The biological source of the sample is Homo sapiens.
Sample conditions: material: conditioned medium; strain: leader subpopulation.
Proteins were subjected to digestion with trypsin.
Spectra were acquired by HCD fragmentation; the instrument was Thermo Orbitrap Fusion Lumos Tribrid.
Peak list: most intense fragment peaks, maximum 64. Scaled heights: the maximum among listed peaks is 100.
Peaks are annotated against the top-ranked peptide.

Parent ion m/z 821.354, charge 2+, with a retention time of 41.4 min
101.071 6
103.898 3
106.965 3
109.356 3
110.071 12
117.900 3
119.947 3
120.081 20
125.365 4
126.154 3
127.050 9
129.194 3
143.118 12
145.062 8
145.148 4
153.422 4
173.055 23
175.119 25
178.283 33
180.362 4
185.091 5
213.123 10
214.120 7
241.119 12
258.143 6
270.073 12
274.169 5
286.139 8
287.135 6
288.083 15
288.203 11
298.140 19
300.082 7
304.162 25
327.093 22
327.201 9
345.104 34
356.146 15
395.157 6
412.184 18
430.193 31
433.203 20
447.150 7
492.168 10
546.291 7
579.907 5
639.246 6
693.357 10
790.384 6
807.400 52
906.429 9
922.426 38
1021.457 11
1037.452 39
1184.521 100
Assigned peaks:
120.081 → imm(F)
145.062 → a2+
173.055 → b2+
175.119 → y1+
270.073 → b3-H2O+
286.139 → internal-DGI
287.135 → y2-NH3+
288.083 → b3+
304.162 → y2+
327.093 → b4-H2O+
345.104 → b4+
433.203 → y3+
546.291 → y4+
693.357 → y5+
807.400 → y6+
922.426 → y7+
1037.452 → y8+
1184.521 → y9+
Candidate sequences:
1. GDDGIFDDNFIEER	confident
Modified residues: none | Molecular formula: C70H100N18O28 | Calculated monoisotopic mass: 1640.6954 Da | Share of listed intensity explained: 59% | Bond coverage: 12 of 13 | Source protein: Sorting nexin-3 (SNX3, O60493) | Residues the ladder does not order: G1-D2